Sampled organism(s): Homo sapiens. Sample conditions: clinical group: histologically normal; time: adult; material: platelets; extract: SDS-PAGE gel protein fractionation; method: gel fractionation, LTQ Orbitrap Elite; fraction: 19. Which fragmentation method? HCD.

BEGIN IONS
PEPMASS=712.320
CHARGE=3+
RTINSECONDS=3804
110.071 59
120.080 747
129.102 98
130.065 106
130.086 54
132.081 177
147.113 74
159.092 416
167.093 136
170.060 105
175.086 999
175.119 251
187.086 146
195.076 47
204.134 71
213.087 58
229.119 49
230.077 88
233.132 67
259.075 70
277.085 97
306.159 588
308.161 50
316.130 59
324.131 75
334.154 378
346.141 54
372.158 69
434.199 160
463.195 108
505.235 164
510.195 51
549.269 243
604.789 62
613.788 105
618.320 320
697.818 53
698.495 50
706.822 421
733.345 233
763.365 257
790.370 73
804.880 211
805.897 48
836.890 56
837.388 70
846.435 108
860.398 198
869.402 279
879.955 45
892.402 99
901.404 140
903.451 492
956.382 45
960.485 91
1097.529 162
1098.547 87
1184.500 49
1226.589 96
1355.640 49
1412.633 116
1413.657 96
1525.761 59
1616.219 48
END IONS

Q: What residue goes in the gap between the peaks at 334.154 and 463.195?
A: The gap is 129.041, which matches glutamate (E), residue mass 129.043.

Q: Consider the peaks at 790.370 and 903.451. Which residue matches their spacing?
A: The distance between the peaks is 113.081, which fits the residue mass of leucine or isoleucine (L/I), 113.084.

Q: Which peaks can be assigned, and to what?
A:
- immonium H, 110.071
- immonium F, 120.080
- immonium W, 159.092
- internal ID, 229.119
- internal EM(ox)-18, 259.075
- internal EM(ox), 277.085
- a2, 306.159
- internal WE, 316.130
- internal EHG, 324.131
- b2, 334.154
- y4, 434.199
- b3, 463.195
- y11^2+, 549.269
- y12-18^2+, 604.789
- y12^2+, 613.788
- y14-18^2+, 697.818
- y14^2+, 706.822
- y15^2+, 763.365
- y8, 790.370
- y16-64^2+, 804.880
- y16^2+, 836.890
- y16^2+ M+1, 837.388
- y17-64^2+, 869.402
- y17-18^2+, 892.402
- y17^2+, 901.404
- y9, 903.451
- y10, 960.485
- y11, 1097.529
- y12, 1226.589
- y14, 1412.633

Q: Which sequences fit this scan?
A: {"FWEM(ox)IGEEHGIDLAGSDRG": "highly likely"}

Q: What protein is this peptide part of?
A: Tubulin beta-1 chain (TUBB1, Q9H4B7), residues 20 to 38.